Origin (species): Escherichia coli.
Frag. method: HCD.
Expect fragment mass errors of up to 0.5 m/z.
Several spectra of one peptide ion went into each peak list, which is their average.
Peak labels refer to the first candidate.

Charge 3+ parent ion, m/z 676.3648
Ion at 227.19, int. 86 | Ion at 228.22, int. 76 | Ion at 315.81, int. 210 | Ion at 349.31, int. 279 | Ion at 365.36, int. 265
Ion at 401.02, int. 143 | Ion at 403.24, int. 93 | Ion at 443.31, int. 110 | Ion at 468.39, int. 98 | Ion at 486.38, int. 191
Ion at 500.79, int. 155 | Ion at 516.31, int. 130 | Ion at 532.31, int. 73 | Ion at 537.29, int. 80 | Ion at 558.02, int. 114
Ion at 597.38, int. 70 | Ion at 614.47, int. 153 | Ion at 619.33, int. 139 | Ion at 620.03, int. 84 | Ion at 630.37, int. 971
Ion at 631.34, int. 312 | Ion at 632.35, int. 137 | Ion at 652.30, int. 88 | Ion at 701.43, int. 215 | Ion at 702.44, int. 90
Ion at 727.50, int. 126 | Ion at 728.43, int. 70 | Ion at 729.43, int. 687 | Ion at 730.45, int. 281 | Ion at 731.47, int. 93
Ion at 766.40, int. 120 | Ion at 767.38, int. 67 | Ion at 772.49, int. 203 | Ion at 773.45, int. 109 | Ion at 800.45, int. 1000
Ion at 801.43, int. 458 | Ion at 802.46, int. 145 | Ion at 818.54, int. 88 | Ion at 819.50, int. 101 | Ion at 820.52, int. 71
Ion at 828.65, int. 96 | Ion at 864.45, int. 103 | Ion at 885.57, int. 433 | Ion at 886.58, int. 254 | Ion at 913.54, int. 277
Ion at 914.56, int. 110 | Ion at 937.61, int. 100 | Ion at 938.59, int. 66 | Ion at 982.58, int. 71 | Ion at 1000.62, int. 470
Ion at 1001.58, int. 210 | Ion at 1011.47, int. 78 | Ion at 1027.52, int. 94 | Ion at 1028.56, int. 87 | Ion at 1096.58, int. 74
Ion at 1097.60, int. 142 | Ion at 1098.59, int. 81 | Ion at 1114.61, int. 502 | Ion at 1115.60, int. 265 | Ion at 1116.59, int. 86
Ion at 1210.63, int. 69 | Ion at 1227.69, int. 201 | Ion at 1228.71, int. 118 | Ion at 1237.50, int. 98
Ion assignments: y6 727.50 | y7 +T 828.65 | y8 +G 885.57 | y8^2+ 443.31 | y9 +N(deam) 1000.62 | y9^2+ 500.79 | y10 +N 1114.61 | y10^2+ 558.02 | y11 +L 1227.69 | y11^2+ 614.47 | b3 +RN(deam)M 403.24 | b4 +I 516.31 | b5 +N 630.37 | b5^2+ 315.81 | b6 +V 729.43 | b6^2+ 365.36 | b7 +A 800.45 | b7^2+ 401.02 | b8 +L 913.54 | b9 +N 1027.52 | y9-18 982.58 | y10-18 1096.58 | y10-17 1097.60 | y11-17 1210.63 | a7 772.49 | a6 or b13-18^2+ 701.43 | b5 M+1 631.34 | y6 M+1 728.43 | b6 M+1 730.45 | b7 M+1 801.43 | y8 M+1 886.58 | b8 M+1 914.56 | y9 M+1 1001.58 | y10-17 M+1 1098.59 | y10 M+1 1115.60 | y11 M+1 1228.71
Candidates, best first: {"RN(deam)MINVALNN(deam)GTL(+6)QHPVK": "probable, 90%", "RNMIN(deam)VALNN(deam)GTL(+6)QHPVK": "outside chance, 5%"}
Modified residues: deamidation on N2, deamidation on N10 and a heavy SILAC label on L13; Protein: Small ribosomal subunit protein uS5 (rpsE, P0A7W1); Position in protein: 69-86; Residues whose order the peaks leave open: R1-M3, L13-K18